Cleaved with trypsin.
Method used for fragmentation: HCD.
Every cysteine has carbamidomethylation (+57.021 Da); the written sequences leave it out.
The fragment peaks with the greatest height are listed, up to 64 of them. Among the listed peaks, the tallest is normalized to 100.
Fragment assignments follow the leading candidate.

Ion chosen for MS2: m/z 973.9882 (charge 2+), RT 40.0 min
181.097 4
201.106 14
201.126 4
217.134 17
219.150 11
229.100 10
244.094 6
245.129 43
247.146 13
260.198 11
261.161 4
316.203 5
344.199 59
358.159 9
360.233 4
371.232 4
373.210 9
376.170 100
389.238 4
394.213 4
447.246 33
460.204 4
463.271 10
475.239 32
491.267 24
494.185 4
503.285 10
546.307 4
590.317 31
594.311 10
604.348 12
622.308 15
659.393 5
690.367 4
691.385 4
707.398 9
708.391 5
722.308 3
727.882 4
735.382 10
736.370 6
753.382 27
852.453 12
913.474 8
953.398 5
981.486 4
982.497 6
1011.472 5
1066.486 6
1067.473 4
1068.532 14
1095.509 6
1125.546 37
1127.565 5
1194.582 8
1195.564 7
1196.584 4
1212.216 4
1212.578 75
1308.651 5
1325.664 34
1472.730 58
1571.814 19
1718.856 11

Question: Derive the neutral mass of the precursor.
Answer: 1945.962 Da, i.e. (m/z − 1.00728) × 2.

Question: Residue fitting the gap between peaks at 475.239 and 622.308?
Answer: Taking the difference yields 147.069, in agreement with phenylalanine (F), residue mass 147.068.

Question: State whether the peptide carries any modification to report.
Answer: Negative.

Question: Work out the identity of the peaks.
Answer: y_2 +IK 260.198, y_3 +E 389.238, y_4 +N 503.285, y_5 +S 590.317, y_6 +Y 753.382, y_7 +V 852.453, y_8 +E 981.486, y_9 +S 1068.532, y_10 +G 1125.546, y_11 +S 1212.578, y_12 +L 1325.664, y_13 +F 1472.730, y_14 +V 1571.814, y_15 +F 1718.856, b_2 +MP 229.100, b_3 +F 376.170, b_4 +V 475.239, b_5 +F 622.308, b_6 +L 735.382, b_10 1095.509, b_11 +V 1194.582, y_3-H2O 371.232, y_11-NH3 1195.564, y_12-NH3 1308.651, b_3-H2O 358.159, a_2 201.106, a_4 447.246, a_5 594.311, a_6 707.398, PF-CO internal 217.134, FV-CO internal 219.150, NE internal 244.094, PF internal 245.129, FV internal 247.146, FL internal 261.161, PFV internal 344.199, FVF internal 394.213, PFVF internal 491.267, PFVFL internal 604.348, PFVFLS internal 691.385

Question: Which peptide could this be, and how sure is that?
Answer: MPFVFLSGSEVYSNEIK (very high, 99%)

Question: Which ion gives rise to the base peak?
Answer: m/z 376.170 is assigned as b_3, that is, the first 3 residues (MPF), charge 1+.